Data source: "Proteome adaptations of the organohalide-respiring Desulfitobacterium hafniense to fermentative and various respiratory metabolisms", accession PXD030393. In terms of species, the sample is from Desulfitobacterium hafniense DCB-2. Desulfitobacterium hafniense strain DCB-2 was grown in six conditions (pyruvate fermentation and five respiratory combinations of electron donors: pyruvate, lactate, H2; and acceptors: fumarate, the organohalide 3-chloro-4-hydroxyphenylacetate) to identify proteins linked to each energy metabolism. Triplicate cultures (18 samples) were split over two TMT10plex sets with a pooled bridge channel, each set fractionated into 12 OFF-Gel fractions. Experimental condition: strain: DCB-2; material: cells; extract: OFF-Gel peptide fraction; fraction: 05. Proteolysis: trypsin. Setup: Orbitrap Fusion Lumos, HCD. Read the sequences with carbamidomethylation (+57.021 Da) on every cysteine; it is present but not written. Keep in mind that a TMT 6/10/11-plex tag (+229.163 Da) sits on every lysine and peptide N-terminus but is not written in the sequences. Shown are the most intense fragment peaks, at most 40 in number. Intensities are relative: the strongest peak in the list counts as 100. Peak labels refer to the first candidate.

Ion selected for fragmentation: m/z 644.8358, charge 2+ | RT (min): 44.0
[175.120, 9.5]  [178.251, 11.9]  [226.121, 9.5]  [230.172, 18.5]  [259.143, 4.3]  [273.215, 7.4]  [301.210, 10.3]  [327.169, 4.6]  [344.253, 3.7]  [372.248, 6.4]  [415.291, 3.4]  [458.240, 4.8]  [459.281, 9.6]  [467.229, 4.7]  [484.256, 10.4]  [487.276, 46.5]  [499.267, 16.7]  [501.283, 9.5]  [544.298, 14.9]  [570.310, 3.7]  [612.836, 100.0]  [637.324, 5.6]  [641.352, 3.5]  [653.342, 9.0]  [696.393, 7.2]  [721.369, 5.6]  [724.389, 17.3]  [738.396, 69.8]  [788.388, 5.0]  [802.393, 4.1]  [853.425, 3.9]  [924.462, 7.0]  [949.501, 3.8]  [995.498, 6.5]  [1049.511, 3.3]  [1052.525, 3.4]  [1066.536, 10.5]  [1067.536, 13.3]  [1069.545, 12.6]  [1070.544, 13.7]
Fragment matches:
y1+: 175.120
y4+: 501.283
y7+: 802.393
b1+: 301.210
b2+: 372.248
b3+: 487.276
b4+: 544.298
b5+: 641.352
b6+: 788.388
y2-NH3+: 259.143
y4-NH3+: 484.256
y7-CH4SO+: 738.396
y8-CH4SO+: 853.425
y9-CH4SO+: 924.462
b6-CH4SO+: 724.389
b8-CH4SO+: 949.501
b8-H2O+: 995.498
a1+: 273.215
a2+: 344.253
a3+: 459.281
precursor-CH4SO++: 612.836
internal PQT: 327.169
whole tag: 230.172
First choice: AADGPM[+15.9949]PQTR
Conf.: very strong, 98%
Formula: C50[13C]4H90N15[15N]O18S; Intensity explained: 73%; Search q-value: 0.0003; Protein's organism: Desulfitobacterium hafniense; Residues whose order the peaks leave open: P7-T9